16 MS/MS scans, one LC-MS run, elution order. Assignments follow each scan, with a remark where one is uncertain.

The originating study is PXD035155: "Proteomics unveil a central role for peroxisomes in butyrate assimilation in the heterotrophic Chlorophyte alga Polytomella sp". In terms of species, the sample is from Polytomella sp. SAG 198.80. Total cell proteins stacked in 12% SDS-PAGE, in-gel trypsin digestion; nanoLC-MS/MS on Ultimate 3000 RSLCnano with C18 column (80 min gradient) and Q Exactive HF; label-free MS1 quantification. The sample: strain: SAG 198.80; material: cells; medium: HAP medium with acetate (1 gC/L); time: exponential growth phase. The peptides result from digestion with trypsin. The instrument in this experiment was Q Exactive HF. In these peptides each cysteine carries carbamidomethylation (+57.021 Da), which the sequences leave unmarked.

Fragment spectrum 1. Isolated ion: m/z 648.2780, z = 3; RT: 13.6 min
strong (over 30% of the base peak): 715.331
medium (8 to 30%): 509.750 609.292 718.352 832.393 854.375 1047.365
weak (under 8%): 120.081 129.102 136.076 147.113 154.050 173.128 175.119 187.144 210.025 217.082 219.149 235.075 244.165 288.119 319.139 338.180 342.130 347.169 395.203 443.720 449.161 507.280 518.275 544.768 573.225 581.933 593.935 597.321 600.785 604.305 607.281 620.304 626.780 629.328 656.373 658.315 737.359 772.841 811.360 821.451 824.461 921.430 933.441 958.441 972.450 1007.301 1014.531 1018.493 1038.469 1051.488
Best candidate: SM(+15.99)YDPDEIEEEQRER with an M+1 precursor
Conf.: fairly high, 90%
Monoisotopic mass: 1940.8058 Da; Explained intensity: 47%; Protein match: FACT complex subunit (PPAR00522_LOCUS13230, A0A7S0YM98); Precursor neutral mass: 1941.812 Da (M+1 peak); Order taken from the database: S1-M2, P5-D6, I8-E14
Explained peaks: 136.08: imm. Y; 175.12: y1; 235.08: b2; 342.13: int. PDE; 544.77: y8^2; 600.79: y9-NH3^2; 609.29: y9^2; 715.33: y11^2; 772.84: y12^2; 854.38: y13^2

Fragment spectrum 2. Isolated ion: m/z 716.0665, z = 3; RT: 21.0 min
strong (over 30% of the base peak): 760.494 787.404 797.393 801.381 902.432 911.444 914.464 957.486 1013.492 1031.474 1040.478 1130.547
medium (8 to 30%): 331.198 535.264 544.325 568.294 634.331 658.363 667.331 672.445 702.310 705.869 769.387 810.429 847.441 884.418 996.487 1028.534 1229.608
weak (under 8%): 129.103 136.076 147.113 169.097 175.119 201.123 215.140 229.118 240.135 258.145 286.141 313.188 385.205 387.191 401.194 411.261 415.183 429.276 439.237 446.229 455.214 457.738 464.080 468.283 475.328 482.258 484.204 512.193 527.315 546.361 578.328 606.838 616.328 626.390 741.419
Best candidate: KIDGLVDSEASGNVTLATVKK with an M+1 precursor
Conf.: medium, 70%
Competing matches: KIDGLVDSEASGN(+0.98)VTLATVKK (very low, 15%)
Either deamidation, or the instrument picked a heavier isotope.
Protein match: Nicotinate-nucleotide pyrophosphorylase [carboxylating] (PPAR00522_LOCUS2048, A0A7S0USH4); Precursor neutral mass: 2145.178 Da (M+1 peak)
Explained peaks, assuming the first: 129.10: y1-H2O; 147.11: y1; 475.33: y4; 527.32: b5; 546.36: y5; 626.39: b6; 741.42: b7; 760.49: y7; 810.43: b8-H2O; 957.49: b9; 1028.53: b10

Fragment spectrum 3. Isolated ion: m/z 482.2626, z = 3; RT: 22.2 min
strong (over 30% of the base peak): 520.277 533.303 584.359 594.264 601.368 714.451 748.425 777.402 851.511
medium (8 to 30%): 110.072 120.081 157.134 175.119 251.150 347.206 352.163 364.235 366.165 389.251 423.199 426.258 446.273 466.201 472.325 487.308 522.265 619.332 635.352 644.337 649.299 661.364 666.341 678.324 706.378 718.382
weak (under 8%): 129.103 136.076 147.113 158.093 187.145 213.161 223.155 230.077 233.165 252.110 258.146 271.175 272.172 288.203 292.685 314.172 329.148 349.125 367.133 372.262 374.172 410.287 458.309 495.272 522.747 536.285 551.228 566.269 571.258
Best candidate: VDHAVLFQSVTAR with an M+2 precursor
Conf.: high, 99%
Monoisotopic mass: 1441.7678 Da; Explained intensity: 20%; Protein match: Bacterial surface antigen (D15) domain-containing protein (PPAR00522_LOCUS9317, A0A7S0UV98); Precursor neutral mass: 1443.766 Da (M+2 peak); Order taken from the database: V1-H3, T11-A12
Explained peaks: 110.07: imm. H; 120.08: imm. F; 158.09: y1-NH3; 175.12: y1; 347.21: y3; 352.16: b3; 423.20: b4; 446.27: y4; 522.27: b5; 533.30: y5; 635.35: b6; 644.34: y6-NH3; 661.36: y6

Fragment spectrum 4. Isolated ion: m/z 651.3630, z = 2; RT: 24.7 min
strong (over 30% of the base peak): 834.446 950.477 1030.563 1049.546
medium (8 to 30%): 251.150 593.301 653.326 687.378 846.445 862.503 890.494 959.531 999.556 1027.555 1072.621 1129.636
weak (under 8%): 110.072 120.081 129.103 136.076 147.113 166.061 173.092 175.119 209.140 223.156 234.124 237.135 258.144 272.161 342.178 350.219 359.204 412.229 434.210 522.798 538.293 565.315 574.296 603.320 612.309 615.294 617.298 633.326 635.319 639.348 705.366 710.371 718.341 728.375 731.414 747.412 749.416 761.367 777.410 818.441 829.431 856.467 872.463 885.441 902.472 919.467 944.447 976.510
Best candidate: TAVAIDAIIHQK with a sodium ion in place of a proton (+21.982 Da) (unlocalised)
Conf.: fairly high, 90%
Protein match: ATP synthase subunit alpha (PPAR00522_LOCUS16928, A0A7S0V9Y1); Precursor neutral mass: 1300.711 Da
Explained peaks: 110.07: imm. H; 129.10: y1-H2O; 147.11: y1; 173.09: b2; 258.14: y2-NH3; 272.16: b3; 412.23: y3; 565.32: y10^2; 749.42: a8; 777.41: b8; 846.45: y7; 862.50: a9; 890.49: b9; 959.53: y8; 999.56: a10; 1027.56: b10; 1030.56: y9; 1129.64: y10

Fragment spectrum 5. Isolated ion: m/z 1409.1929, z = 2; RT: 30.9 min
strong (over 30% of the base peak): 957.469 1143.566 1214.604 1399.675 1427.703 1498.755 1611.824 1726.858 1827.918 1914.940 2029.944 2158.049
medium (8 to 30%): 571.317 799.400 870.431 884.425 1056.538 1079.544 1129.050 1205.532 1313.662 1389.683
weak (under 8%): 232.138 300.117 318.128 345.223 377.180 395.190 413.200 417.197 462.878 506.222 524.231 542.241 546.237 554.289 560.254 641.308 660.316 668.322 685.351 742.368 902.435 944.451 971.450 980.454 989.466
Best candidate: EISTEVKDSTDLANVASVSAGGNPEIGR with an M+1 precursor
Conf.: high, 99%
Monoisotopic mass: 2815.3836 Da; Explained intensity: 97%; Protein match: Uncharacterized protein (PPAR00522_LOCUS17685, A0A7S0VJG3); Precursor neutral mass: 2816.371 Da (M+1 peak); Order taken from the database: E1-E5, P24-E25, G27-R28
Explained peaks: 232.14: y2; 300.12: int. STE-H2O; 318.13: int. STE; 345.22: y3; 413.20: b4-H2O; 417.20: int. STEV; 542.24: b5-H2O; 554.29: y5-NH3; 560.25: b5; 571.32: y5; 641.31: b6-H2O; 668.32: y6-NH3; 685.35: y6; 742.37: y7; 799.40: y8; 870.43: y9; 884.43: b8-H2O; 902.44: b8; 957.47: y10; 971.45: b9-H2O; 989.47: b9; 1056.54: y11; 1079.54: y22^2; 1129.05: y23^2; 1143.57: y12; 1205.53: b11; 1214.60: y13; 1313.66: y14; 1389.68: b13; 1399.68: precursor-H2O^2; 1427.70: y15; 1498.76: y16; 1611.82: y17; 1726.86: y18; 1827.92: y19; 1914.94: y20; 2029.94: y21; 2158.05: y22

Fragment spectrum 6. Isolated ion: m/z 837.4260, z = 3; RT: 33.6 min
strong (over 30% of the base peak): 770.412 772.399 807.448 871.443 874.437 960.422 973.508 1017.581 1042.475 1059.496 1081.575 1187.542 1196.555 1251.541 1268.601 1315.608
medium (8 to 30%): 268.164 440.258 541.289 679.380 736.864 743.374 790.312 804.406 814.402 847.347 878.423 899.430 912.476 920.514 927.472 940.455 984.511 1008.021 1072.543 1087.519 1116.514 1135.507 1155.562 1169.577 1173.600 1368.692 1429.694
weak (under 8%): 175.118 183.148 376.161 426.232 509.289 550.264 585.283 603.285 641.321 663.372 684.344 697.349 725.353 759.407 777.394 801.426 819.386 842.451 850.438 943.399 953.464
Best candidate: NNFYGGHGIVGAQIPLGAGLAM(+15.99)AHK with an M+1 precursor
Conf.: fairly high, 95%
Monoisotopic mass: 2508.2696 Da; Explained intensity: 47%; Protein match: Pyruvate dehydrogenase E1 component subunit alpha (PPAR00522_LOCUS11481, A0A7S0UY10); Precursor neutral mass: 2509.256 Da (M+1 peak); Order taken from the database: N1-F3, Y4-H7, L20-K25
Explained peaks: 268.16: int. PLG; 376.16: b3; 509.29: y11-CH4SO^2; 541.29: y11^2; 585.28: b12-H2O^2; 679.38: y7-CH4SO; 743.37: y7; 790.31: b7; 814.40: y8; 847.35: b8; 871.44: y9; 912.48: b19^2; 920.51: y19-NH3^2; 943.40: b9-NH3; 960.42: b9; 984.51: y10; 1017.58: y11-CH4SO; 1042.48: b10-NH3; 1059.50: b10; 1081.58: y11; 1116.51: b11; 1187.54: b12; 1315.61: b13

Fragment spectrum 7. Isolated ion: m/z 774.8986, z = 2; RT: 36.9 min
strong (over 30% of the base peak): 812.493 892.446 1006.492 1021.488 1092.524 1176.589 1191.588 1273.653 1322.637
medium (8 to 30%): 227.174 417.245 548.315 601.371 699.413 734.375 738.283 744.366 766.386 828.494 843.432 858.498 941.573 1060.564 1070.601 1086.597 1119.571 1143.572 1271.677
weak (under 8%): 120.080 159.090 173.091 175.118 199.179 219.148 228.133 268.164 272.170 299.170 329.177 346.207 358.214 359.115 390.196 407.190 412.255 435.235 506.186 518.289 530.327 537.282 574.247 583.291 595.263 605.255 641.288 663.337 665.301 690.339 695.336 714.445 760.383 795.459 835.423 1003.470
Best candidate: TATPGIYVFYGTTR with an M+2 precursor
Conf.: high, 99%
Monoisotopic mass: 1545.7827 Da; Explained intensity: 28%; Protein match: tRNA 4-demethylwyosine synthase (AdoMet-dependent) (PPAR00522_LOCUS16277, A0A7S0V940); Precursor neutral mass: 1547.783 Da (M+2 peak); Order taken from the database: T1-A2, F9-T13
Explained peaks: 120.08: imm. F; 173.09: b2; 175.12: y1; 268.16: int. PGI; 744.37: y6; 843.43: y7; 1006.49: y8; 1119.57: y9; 1176.59: y10; 1273.65: y11

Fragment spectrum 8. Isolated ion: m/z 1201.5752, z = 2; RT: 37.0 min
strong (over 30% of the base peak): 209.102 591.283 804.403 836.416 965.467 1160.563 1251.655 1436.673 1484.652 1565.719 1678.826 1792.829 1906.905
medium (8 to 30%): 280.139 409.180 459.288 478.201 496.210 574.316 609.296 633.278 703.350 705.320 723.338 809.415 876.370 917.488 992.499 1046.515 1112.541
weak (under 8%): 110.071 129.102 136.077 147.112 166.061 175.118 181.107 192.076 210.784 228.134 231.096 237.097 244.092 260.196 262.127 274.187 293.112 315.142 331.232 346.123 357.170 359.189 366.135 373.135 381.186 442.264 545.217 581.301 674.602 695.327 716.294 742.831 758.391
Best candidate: AHAESINLEFENEITEDQALK with an M+1 precursor
Conf.: high, 99%
Monoisotopic mass: 2400.1445 Da; Explained intensity: 82%; Protein match: aspartate-semialdehyde dehydrogenase (PPAR00522_LOCUS15410, A0A7S0V6D5); Precursor neutral mass: 2401.136 Da (M+1 peak); Order taken from the database: A1-H2
Explained peaks: 110.07: imm. H; 129.10: y1-H2O; 147.11: y1; 181.11: a2; 209.10: b2; 228.13: int. IN; 231.10: int. TE; 244.09: int. EN; 260.20: y2; 262.13: b3-H2O; 280.14: b3; 331.23: y3; 346.12: int. TED; 373.14: int. ENE; 381.19: a4; 409.18: b4; 442.26: y4-NH3; 459.29: y4; 478.20: b5-H2O; 496.21: b5; 574.32: y5; 581.30: a6; 591.28: b6-H2O; 609.30: b6; 703.35: y6; 705.32: b7-H2O; 723.34: b7; 742.83: b13^2; 804.40: y7; 836.42: b8; 917.49: y8; 965.47: b9; 1046.52: y9; 1112.54: b10; 1160.56: y10; 1436.67: y12; 1484.65: b13; 1565.72: y13; 1678.83: y14; 1792.83: y15

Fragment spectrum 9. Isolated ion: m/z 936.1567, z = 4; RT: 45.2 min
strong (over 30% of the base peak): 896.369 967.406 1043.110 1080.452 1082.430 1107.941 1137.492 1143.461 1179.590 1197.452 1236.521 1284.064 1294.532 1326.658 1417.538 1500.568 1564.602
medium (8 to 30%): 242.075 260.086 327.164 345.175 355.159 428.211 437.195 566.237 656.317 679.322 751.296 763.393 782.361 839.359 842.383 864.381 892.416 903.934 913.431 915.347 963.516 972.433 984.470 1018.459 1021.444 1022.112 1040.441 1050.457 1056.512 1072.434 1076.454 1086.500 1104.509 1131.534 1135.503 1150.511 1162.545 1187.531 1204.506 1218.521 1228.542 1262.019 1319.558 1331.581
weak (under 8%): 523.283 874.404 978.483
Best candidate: N(+0.98)GSIIEPDSKLDWAANLSHQM(+15.99)GYDDAGCIEMMR
Conf.: fairly high, 90%
Monoisotopic mass: 3740.6215 Da; Explained intensity: 46%; Protein match: Citrate synthase (PPAR00522_LOCUS15355, A0A6U0X887); Precursor neutral mass: 3740.598 Da; Order taken from the database: N1-S3, I4-E6, P7-D12, N16-L17, H19-M21, G22-Y23, M31-R33
Explained peaks: 242.08: b3-H2O; 260.09: b3; 355.16: b4-H2O; 428.21: int. PDSK; 437.20: y3; 566.24: y4; 656.32: int. PDSKLD; 679.32: y5; 839.36: y6; 896.37: y7; 913.43: b17^2; 915.35: y15^2; 967.41: y8; 1043.11: y27^3; 1072.43: y18^2; 1082.43: y9; 1107.94: y19^2; 1143.46: y20^2; 1197.45: y10; 1204.51: y21-CH4SO^2; 1236.52: y21^2; 1417.54: y12; 1500.57: y13-CH4SO

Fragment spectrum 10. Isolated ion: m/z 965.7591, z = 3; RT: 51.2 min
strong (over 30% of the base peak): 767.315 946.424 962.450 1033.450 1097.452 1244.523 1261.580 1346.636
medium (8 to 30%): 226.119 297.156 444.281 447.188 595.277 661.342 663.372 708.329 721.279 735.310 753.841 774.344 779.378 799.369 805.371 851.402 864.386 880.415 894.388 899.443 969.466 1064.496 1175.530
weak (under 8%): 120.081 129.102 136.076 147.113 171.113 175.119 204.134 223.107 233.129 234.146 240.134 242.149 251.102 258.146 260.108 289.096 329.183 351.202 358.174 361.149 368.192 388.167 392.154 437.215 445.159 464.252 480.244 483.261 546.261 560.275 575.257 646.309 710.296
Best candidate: VCQWM(+15.99)LQAPQAASYFGCIGDDEFGK with an M+1 precursor
Conf.: fairly high, 90%
Competing matches: VCQW(+15.99)MLQAPQAASYFGCIGDDEFGK with an M+1 precursor (very low, 10%)
Same sequence; the site is what is uncertain.
Monoisotopic mass: 2893.2510 Da; Explained intensity: 52%; Protein match: Adenosine kinase (PPAR00522_LOCUS11291, A0A7S0YGI6); Precursor neutral mass: 2894.255 Da (M+1 peak); Order taken from the database: V1-C2, W4-M5, L6-A8, P9-Y14, G16-C17
Explained peaks, assuming the first: 120.08: imm. F; 129.10: y1-H2O; 136.08: imm. Y; 147.11: y1; 171.11: int. IG; 204.13: y2; 223.11: int. SY-CO; 226.12: int. PQ; 242.15: int. LQ; 251.10: int. SY; 260.11: b2; 289.10: int. CQ; 297.16: int. QAP; 351.20: y3; 358.17: int. QAAS; 368.19: int. APQA; 388.17: b3; 480.24: y4; 595.28: y5; 710.30: y6; 721.28: b5; 767.32: y7; 880.42: y8; 969.47: b8-CH4SO; 1033.45: b8; 1097.45: y10; 1244.52: y11

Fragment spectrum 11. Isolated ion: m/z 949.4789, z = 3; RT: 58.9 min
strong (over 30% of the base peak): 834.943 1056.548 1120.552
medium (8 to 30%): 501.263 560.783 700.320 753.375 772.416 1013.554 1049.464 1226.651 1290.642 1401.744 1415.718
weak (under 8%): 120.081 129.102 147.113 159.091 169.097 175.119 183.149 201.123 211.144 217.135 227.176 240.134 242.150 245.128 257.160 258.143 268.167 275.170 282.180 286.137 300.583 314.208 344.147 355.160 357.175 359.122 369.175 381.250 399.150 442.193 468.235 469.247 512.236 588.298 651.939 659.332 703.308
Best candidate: AGLDDPAIVCGIGSIDGIPFM(+15.99)FIGHQK with an M+2 precursor
Conf.: fairly high, 90%
Monoisotopic mass: 2843.3986 Da; Explained intensity: 35%; Protein match: acetyl-CoA carboxytransferase (PPAR00522_LOCUS15319, A0A7S0YKQ0); Precursor neutral mass: 2845.415 Da (M+2 peak); Order taken from the database: A1-L3, D5-I8, V9-D16, G17-I18, P19-I23, G24-H25
Explained peaks: 120.08: imm. F; 129.10: y1-H2O; 147.11: y1; 242.15: b3; 257.16: y2-H2O; 258.14: y2-NH3; 268.17: int. GIP; 275.17: y2; 282.18: int. PAI; 286.14: int. GLD; 357.18: b4; 381.25: int. PAIV; 399.15: int. DDPA; 469.25: y4; 560.78: y9^2; 753.38: b8; 1120.55: y9; 1290.64: y11

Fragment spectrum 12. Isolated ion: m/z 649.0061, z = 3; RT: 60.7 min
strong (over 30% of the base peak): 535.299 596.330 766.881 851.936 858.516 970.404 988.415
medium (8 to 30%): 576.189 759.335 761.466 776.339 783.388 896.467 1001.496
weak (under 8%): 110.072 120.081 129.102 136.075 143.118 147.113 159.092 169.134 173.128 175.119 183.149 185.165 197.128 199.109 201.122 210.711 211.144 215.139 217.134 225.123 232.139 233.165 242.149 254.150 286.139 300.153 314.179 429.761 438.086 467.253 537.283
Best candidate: ELGLPEDPDVPLLGFVGR + a sodium ion in place of a proton (+21.982 Da) (site open)
Conf.: fairly high, 90%
Protein match: Starch synthase, chloroplastic/amyloplastic (PPAR00522_LOCUS18337, A0A7S0YPD4); Precursor neutral mass: 1943.996 Da
Explained peaks: 120.08: imm. F; 169.13: int. VP-CO; 175.12: y1; 183.15: int. LP-CO; 197.13: int. VP; 211.14: int. LP; 215.14: a2; 225.12: b2-H2O; 232.14: y2; 300.15: b3; 314.18: y3-NH3; 429.76: y8^2; 535.30: y5; 576.19: int. PEDPD(+21.98); 596.33: y11^2; 761.47: y7; 766.88: y14^2; 851.94: y16^2; 858.52: y8; 970.40: b9-H2O; 988.42: b9

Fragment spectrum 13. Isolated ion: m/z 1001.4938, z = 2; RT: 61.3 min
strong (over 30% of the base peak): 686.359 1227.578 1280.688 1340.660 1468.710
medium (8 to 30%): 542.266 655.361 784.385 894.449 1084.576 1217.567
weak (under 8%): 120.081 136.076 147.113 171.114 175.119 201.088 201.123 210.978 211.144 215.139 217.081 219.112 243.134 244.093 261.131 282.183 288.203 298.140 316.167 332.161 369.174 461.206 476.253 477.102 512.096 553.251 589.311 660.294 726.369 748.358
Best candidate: YPAEAQLGFEELVACFR with an M+2 precursor
Conf.: high, 99%
Monoisotopic mass: 1998.9509 Da; Explained intensity: 61%; Protein match: DNA-directed RNA polymerase subunit (PPAR00522_LOCUS10143, A0A6U0VHR6); Precursor neutral mass: 2000.973 Da (M+2 peak); Order taken from the database: Y1-A3, G8-E10, E11-V13, A14-F16
Explained peaks: 120.08: imm. F; 136.08: imm. Y; 171.11: int. LG; 175.12: y1; 201.09: int. AE; 215.14: int. EL-CO; 243.13: int. EL; 298.14: int. PAE; 332.16: b3; 369.17: int. PAEA; 461.21: b4; 553.25: y4; 660.29: b6; 894.45: y7; 1217.57: b11-H2O; 1227.58: y10; 1340.66: y11; 1468.71: y12

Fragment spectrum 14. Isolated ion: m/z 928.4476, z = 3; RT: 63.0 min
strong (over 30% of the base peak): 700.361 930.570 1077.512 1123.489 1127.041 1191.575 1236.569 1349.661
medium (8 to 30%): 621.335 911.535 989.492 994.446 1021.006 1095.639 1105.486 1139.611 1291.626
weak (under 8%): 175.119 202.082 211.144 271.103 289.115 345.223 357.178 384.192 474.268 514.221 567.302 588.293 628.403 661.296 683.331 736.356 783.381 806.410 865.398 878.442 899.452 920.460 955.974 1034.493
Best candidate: not identified
Precursor neutral mass: 2782.321 Da

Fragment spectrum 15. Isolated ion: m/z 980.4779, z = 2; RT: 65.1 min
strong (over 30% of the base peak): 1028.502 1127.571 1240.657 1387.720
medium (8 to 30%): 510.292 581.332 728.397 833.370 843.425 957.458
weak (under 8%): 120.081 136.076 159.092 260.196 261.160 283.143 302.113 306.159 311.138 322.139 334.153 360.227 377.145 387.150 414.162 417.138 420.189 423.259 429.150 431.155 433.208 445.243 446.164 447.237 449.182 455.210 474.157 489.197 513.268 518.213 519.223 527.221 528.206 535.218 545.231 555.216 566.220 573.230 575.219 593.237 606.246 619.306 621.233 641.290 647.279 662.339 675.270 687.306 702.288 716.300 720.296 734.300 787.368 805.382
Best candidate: VGN(+0.98)DWFLVANDFASYLK
Conf.: fairly high, 95%
Monoisotopic mass: 1958.9414 Da; Explained intensity: 81%; Precursor neutral mass: 1958.941 Da; Order taken from the database: V1-D4, L16-K17
Explained peaks: 120.08: imm. F; 136.08: imm. Y; 159.09: imm. W; 260.20: y2; 261.16: int. FL; 302.11: int. DW; 306.16: int. WF-CO; 322.14: int. ASY; 334.15: int. WF; 360.23: int. FLV; 377.15: int. NDF; 387.15: b4; 417.14: int. N(+0.98)DW; 423.26: y3; 447.24: int. WFL; 449.18: int. DWF; 510.29: y4; 545.23: a5; 555.22: b5-H2O; 573.23: b5; 581.33: y5; 702.29: b6-H2O; 720.30: b6; 728.40: y6; 843.43: y7; 957.46: y8; 1028.50: y9; 1127.57: y10; 1240.66: y11; 1387.72: y12

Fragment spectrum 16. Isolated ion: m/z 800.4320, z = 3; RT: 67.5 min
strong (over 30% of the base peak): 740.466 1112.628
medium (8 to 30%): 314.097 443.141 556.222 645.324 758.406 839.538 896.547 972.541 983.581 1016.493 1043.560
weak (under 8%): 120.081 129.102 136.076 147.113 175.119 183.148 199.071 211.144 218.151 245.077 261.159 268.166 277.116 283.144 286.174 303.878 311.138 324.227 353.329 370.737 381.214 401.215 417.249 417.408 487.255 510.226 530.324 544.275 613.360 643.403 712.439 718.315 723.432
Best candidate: FYFGDSVLPLFESGVPLLLER with an M+1 precursor
Conf.: high, 99%
Monoisotopic mass: 2397.2620 Da; Explained intensity: 62%; Protein match: ribose-phosphate diphosphokinase (PPAR00522_LOCUS17042, A0A7S0YMS6); Precursor neutral mass: 2398.274 Da (M+1 peak); Order taken from the database: F1-Y2, F3-F11, L19-E20
Explained peaks: 120.08: imm. F; 136.08: imm. Y; 175.12: y1; 183.15: int. LP-CO; 211.14: int. LP; 261.16: int. LF; 277.12: int. FE; 283.14: a2; 311.14: b2; 324.23: int. LPL; 370.74: y6^2; 417.25: y3; 487.26: int. PLFE; 530.32: y4; 643.40: y5; 723.43: y6-NH3; 740.47: y6; 839.54: y7; 896.55: y8; 983.58: y9; 1112.63: y10